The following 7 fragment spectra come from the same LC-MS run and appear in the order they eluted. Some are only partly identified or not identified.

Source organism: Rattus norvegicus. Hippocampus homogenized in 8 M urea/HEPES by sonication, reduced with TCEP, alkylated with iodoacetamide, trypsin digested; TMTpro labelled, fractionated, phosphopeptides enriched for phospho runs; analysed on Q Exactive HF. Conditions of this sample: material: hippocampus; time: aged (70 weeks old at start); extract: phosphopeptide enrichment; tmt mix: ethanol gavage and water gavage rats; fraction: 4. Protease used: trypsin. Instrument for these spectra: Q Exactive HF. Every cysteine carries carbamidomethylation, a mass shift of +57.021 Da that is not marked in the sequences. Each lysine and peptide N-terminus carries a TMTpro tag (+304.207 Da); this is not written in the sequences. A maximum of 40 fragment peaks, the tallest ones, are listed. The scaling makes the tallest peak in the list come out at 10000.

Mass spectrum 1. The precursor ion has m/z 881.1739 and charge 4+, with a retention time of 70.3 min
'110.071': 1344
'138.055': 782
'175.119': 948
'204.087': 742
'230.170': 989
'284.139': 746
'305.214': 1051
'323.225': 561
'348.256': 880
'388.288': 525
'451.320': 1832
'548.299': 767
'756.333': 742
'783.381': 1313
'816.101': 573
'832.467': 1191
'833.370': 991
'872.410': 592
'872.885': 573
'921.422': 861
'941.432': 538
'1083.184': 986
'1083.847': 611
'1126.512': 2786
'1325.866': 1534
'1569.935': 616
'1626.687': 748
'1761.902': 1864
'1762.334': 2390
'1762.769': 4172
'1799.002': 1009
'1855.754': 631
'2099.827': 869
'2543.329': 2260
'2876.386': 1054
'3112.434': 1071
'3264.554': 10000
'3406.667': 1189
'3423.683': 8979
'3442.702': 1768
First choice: QNGSNDS[Phospho]DRYSDNDEDSKIELK (0.15); QNGSNDSDRY[Phospho]SDNDEDSKIELK (0.15); QNGS[Phospho]NDSDRYSDNDEDSKIELK (0.15); QNGSNDSDRYS[Phospho]DNDEDSKIELK (0.10); none of these (0.45)
The site of the modification is ambiguous.
Precursor neutral mass: 3520.666 Da
Peak assignments for the leading candidate:
- 451.320: y1
- 1325.866: y6
- 1569.935: y8
- 1799.002: y10
- 305.214: tag ion

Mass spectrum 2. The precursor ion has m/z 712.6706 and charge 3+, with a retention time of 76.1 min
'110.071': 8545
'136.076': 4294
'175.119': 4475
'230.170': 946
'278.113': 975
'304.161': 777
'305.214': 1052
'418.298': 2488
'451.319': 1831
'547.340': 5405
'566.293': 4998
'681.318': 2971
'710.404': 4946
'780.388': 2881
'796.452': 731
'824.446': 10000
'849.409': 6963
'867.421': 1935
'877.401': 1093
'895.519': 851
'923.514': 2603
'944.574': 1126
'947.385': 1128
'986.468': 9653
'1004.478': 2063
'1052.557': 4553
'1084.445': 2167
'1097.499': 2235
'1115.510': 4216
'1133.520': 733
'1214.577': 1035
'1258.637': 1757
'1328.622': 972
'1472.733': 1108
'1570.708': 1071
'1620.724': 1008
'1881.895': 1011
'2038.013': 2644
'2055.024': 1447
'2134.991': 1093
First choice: IEYNVEHS[Phospho]VDYVER (0.99)
Theoretical neutral mass: 2134.9897 Da; Cleavages seen: 12 of 13; Source protein: Syntaxin-1B (Stx1b, P61265); Location: 232-245; Precursor neutral mass: 2134.990 Da
Peak assignments:
- 175.119: y1
- 304.161: y2
- 566.293: y4
- 681.318: y5
- 780.388: y6
- 947.385: y7
- 1084.445: y8
- 418.298: b1
- 547.340: b2
- 710.404: b3
- 824.446: b4
- 923.514: b5
- 1052.557: b6
- 1570.708: b10
- 849.409: y7-H3PO4
- 986.468: y8-H3PO4
- 1115.510: y9-H3PO4
- 1214.577: y10-H3PO4
- 1328.622: y11-H3PO4
- 1620.724: y13-H3PO4
- 1258.637: b8-H3PO4
- 1472.733: b10-H3PO4
- 796.452: a4
- 895.519: a5
- 278.113: int YN
- 110.071: imm(H)
- 136.076: imm(Y)
- 305.214: tag ion

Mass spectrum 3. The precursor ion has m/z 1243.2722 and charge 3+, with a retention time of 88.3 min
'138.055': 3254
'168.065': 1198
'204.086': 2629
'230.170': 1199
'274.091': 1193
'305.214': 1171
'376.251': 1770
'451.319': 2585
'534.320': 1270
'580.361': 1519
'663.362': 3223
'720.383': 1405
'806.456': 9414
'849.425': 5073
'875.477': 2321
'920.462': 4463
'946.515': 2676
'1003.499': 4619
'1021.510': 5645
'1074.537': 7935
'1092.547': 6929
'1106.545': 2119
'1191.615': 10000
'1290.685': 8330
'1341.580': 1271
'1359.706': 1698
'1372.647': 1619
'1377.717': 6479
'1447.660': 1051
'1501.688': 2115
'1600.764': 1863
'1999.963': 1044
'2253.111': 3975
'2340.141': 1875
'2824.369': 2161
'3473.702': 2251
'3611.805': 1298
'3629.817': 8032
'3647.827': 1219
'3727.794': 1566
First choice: ASAEGEATAVVSPGVTQAVVEEHCAS[Phospho]PEEK (0.99)
Theoretical neutral mass: 3726.7945 Da; Cleavages seen: 15 of 29; Source protein: Microtubule-associated protein 1B (Map1b, P15205); Location: 1280-1309; Precursor neutral mass: 3726.795 Da
Peak assignments:
- 451.319: y1
- 580.361: y2
- 806.456: y4
- 1341.580: y8
- 376.251: b1
- 534.320: b3
- 663.362: b4
- 720.383: b5
- 849.425: b6
- 920.462: b7
- 1021.510: b8
- 1092.547: b9
- 1191.615: b10
- 1290.685: b11
- 1377.717: b12
- 875.477: y5-H3PO4
- 946.515: y6-H3PO4
- 1106.545: y7-H3PO4
- 1372.647: y9-H3PO4
- 1501.688: y10-H3PO4
- 1600.764: y11-H3PO4
- 1999.963: y15-H3PO4
- 2253.111: y18-H3PO4
- 2340.141: y19-H3PO4
- 1003.499: b8-H2O
- 1074.537: b9-H2O
- 1359.706: b12-H2O
- 2824.369: b26-H3PO4
- 3727.794: precursor
- 305.214: tag ion

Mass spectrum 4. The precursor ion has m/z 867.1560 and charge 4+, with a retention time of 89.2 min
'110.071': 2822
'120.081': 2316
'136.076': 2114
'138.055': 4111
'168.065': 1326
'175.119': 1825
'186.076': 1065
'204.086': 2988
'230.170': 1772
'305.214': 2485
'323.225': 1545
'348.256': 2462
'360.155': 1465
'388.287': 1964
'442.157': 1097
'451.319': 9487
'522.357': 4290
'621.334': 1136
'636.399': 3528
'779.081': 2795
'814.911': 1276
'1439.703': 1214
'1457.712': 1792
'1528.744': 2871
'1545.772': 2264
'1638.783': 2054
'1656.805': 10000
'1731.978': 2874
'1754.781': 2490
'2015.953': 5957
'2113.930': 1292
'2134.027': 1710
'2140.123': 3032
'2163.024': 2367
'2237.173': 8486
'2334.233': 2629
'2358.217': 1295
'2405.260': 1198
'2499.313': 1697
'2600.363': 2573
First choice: MGQAGS[Phospho]TISNSHAQPFDFPDDNQNAK (0.55); MGQAGST[Phospho]ISNSHAQPFDFPDDNQNAK (0.15); MGQAGSTIS[Phospho]NSHAQPFDFPDDNQNAK (0.10); MGQAGSTISNS[Phospho]HAQPFDFPDDNQNAK (0.10)
The site of the modification is ambiguous.
Source protein: Gap junction alpha-1 protein (Gja1, P08050); Location: 320-345; Precursor neutral mass: 3464.595 Da
Peak assignments for the leading candidate:
- 451.319: y1
- 522.357: y2
- 636.399: y3
- 621.334: b3
- 1754.781: b14
- 2113.930: b17
- 1457.712: b12-H3PO4
- 1528.744: b13-H3PO4
- 1656.805: b14-H3PO4
- 2015.953: b17-H3PO4
- 2163.024: b18-H3PO4
- 360.155: int PFD
- 442.157: int PDDN
- 110.071: imm(H)
- 120.081: imm(F)
- 305.214: tag ion

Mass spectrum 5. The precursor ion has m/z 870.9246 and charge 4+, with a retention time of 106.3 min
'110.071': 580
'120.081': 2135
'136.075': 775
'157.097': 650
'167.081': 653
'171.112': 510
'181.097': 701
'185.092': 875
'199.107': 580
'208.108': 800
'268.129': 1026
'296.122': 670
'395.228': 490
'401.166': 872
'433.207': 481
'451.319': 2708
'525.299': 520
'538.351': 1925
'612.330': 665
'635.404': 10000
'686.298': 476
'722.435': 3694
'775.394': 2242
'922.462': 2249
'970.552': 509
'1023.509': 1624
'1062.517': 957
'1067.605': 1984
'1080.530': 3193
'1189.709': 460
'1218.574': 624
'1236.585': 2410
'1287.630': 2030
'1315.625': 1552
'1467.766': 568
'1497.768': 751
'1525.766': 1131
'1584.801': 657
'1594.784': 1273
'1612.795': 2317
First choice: GYSYFTGSS[Phospho]PPLSPSTPSESPTFSPSK (0.55); GYSYFTGSSPPLS[Phospho]PSTPSESPTFSPSK (0.20); GYSYFTGS[Phospho]SPPLSPSTPSESPTFSPSK (0.15); GYSYFTGSSPPLSPST[Phospho]PSESPTFSPSK (0.05)
The site of the modification is ambiguous.
Source protein: Protein bassoon (Bsn, O88778); Location: 1462-1488; Precursor neutral mass: 3479.669 Da
Peak assignments for the leading candidate:
- 451.319: y1
- 538.351: y2
- 635.404: y3
- 722.435: y4
- 970.552: y6
- 1067.605: y7
- 1467.766: y11
- 525.299: b2
- 612.330: b3
- 775.394: b4
- 922.462: b5
- 1023.509: b6
- 1080.530: b7
- 1062.517: b7-H2O
- 1236.585: b9-H3PO4
- 157.097: int SP-CO
- 167.081: int SP-H2O
- 171.112: int TP-CO
- 181.097: int TP-H2O
- 185.092: int SP
- 199.107: int TP
- 395.228: int PPLS
- 401.166: int PSES
- 433.207: int SPTF
- 120.081: imm(F)
- 136.075: imm(Y)

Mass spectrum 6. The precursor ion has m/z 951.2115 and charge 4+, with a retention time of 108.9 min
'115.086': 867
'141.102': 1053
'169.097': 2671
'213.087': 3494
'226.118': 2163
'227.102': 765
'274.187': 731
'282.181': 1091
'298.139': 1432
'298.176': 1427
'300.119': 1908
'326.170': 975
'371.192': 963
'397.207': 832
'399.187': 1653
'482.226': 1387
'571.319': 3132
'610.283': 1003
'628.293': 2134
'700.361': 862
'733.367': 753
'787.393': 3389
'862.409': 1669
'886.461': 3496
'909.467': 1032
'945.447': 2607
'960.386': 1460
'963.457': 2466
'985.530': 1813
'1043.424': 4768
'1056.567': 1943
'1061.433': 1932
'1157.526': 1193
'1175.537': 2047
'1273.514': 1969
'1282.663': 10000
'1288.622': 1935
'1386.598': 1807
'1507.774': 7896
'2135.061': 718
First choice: EES[Phospho]TETPDIPAIPSDVTQPQPEAVVSEPAEVR (0.70); EEST[Phospho]ETPDIPAIPSDVTQPQPEAVVSEPAEVR (0.20)
The site of the modification is ambiguous.
Source protein: Microtubule-associated protein 2 (Map2, P15146); Location: 1209-1240; Precursor neutral mass: 3800.817 Da
Peak assignments for the leading candidate:
- 274.187: y2
- 571.319: y5
- 700.361: y6
- 787.393: y7
- 886.461: y8
- 985.530: y9
- 1056.567: y10
- 1282.663: y12
- 1507.774: y14
- 2135.061: y20
- 960.386: b5
- 1061.433: b6
- 1273.514: b8
- 1386.598: b9
- 909.467: y17-H2O++
- 733.367: b4-H3PO4
- 862.409: b5-H3PO4
- 963.457: b6-H3PO4
- 1043.424: b6-H2O
- 1175.537: b8-H3PO4
- 1288.622: b9-H3PO4
- 141.102: int PA-CO
- 169.097: int PA
- 213.087: int PD
- 226.118: int QP
- 227.102: int PE
- 282.181: int IPA
- 298.139: int PEA
- 298.176: int IPS
- 300.119: int PSD
- 326.170: int PDI
- 397.207: int DIPA
- 399.187: int PSDV
- 628.293: int PSDVTQ

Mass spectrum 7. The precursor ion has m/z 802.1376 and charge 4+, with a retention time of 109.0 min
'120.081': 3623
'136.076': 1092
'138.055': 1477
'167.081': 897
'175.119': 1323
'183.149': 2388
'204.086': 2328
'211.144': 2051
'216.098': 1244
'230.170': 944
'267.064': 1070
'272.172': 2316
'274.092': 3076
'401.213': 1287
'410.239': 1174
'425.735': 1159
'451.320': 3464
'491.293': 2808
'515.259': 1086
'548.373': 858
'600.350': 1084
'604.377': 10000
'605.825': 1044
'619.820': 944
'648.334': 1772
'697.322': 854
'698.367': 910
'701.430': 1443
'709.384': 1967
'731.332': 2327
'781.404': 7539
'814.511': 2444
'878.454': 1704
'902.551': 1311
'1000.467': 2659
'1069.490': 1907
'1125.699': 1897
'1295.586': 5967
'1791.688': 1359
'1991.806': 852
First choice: WIPLSSESQAPLAQPES[Phospho]PTASAGDEPR (0.90)
Theoretical neutral mass: 3204.5301 Da; Cleavages seen: 9 of 26; Source protein: ubiquitinyl hydrolase 1 (Otud7b, A0A0G2K5N0); Location: 456-482; Precursor neutral mass: 3204.521 Da
Peak assignments:
- 175.119: y1
- 272.172: y2
- 401.213: y3
- 731.332: y7
- 1000.467: y10
- 491.293: b1
- 604.377: b2
- 701.430: b3
- 814.511: b4
- 1069.490: y11-H3PO4
- 1295.586: y13-H3PO4
- 183.149: int IP-CO
- 211.144: int IP
- 216.098: int SQ
- 410.239: int QAPL